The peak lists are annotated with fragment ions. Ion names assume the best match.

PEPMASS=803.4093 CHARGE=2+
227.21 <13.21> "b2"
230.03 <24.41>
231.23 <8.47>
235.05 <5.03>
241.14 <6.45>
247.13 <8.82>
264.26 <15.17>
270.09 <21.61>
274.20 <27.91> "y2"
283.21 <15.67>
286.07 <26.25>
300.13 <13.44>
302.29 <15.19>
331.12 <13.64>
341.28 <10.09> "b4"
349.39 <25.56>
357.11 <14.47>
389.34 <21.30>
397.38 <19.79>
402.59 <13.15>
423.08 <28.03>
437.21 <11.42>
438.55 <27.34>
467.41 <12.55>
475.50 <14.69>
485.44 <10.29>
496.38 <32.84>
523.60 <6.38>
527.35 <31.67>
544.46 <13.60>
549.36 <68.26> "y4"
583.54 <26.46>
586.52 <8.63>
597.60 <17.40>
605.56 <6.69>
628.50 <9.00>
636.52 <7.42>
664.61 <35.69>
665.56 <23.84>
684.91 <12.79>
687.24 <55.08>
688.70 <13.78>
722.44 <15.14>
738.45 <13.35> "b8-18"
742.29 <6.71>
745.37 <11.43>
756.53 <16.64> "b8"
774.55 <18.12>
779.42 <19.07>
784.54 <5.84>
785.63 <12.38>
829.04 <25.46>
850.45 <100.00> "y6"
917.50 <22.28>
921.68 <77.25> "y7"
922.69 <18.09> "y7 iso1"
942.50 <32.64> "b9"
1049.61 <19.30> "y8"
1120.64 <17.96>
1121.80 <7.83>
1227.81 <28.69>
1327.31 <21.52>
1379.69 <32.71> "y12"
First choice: IIGGDTQAWDFQVR (99%)
Modified residues: none
Formula: C72H108N20O22
Calculated mass: 1604.7947 Da
Intensity explained: 33%
Cleavages seen: 8 of 13
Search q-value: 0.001
Species: Mus musculus
Observed mass: 1604.804 Da

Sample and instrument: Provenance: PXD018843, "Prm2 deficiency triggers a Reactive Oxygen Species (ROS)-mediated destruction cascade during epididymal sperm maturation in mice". Sample species: Mus musculus. The digesting enzyme was trypsin. Instrument: LTQ Orbitrap Elite; fragmentation: CID. The fragment scans are low resolution (about ±0.5 m/z).